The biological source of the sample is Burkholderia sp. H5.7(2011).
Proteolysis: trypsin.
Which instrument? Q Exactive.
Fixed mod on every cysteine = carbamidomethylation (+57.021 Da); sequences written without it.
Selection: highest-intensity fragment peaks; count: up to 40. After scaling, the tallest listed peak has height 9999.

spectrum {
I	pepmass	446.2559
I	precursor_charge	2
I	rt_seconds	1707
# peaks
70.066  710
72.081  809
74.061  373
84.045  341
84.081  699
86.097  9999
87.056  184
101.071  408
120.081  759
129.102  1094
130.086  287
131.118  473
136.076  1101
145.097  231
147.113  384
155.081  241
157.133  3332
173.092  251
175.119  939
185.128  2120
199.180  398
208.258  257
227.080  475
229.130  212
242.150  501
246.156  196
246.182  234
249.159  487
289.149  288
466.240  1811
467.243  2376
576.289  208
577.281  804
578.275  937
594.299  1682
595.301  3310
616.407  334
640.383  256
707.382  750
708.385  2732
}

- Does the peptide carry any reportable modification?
  None.

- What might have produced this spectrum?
  ALIQGYAR
Est. probability: 99%

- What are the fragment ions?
  imm(Q-NH3): 84.045
imm(L/I): 86.097
imm(Q): 101.071
imm(Y): 136.076
a2: 157.133
y1: 175.119
b2: 185.128
y2-NH3: 229.130
IQ internal: 242.150
y2: 246.156
y4: 466.240
y5: 594.299
y6: 707.382

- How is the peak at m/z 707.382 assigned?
  At m/z 707.382: y6, corresponding to the last 6 residues (IQGYAR), charge 1+.

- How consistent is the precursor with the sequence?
  Calculation gives m/z 446.2560, hence an error of -0.2 ppm.

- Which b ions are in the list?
  b2.

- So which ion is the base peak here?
  m/z 86.097 corresponds to imm(L/I), i.e. the immonium ion of leucine or isoleucine.